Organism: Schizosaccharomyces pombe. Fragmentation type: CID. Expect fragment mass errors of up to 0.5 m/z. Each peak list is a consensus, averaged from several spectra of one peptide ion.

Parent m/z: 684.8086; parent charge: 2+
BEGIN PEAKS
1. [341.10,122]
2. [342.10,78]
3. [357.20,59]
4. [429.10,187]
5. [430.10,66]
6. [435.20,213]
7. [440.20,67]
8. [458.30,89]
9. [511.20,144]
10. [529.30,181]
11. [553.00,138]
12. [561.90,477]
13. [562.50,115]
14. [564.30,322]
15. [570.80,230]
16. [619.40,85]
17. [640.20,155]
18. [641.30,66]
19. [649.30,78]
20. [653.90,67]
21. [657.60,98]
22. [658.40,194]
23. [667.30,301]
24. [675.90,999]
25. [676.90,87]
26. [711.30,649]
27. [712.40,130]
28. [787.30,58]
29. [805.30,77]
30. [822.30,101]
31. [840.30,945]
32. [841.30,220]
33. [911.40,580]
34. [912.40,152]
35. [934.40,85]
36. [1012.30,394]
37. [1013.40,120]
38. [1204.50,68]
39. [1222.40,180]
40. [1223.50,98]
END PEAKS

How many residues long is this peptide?
Residue count: 12.

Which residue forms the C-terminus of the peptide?
Lysine (K).

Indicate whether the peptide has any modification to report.
Yes, modified as follows: carbamidomethylation on C9.

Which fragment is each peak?
357.20 -> b3+, 435.20 -> y4+, 440.20 -> b4-H2O+, 458.30 -> b4+, 511.20 -> b5-H2O+, 529.30 -> b5+, 561.90 -> y10-H2O++, 564.30 -> y5+, 570.80 -> y10++, 619.40 -> y11-H2O++, 640.20 -> b6-H2O+, 658.40 -> b6+, 675.90 -> p-H2O++, 711.30 -> y6+, 712.40 -> y6+ M+1, 787.30 -> b7-H2O+, 805.30 -> b7+, 822.30 -> y7-H2O+, 840.30 -> y7+, 841.30 -> y7+ M+1, 911.40 -> y8+, 912.40 -> y8+ M+1, 934.40 -> b8+, 1012.30 -> y9+, 1013.40 -> y9+ M+1, 1204.50 -> b11-H2O+, 1222.40 -> b11+, 1223.50 -> b11+ M+1

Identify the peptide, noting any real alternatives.
LDQTAEFEC[Carbamidomethyl]GAK (near certain)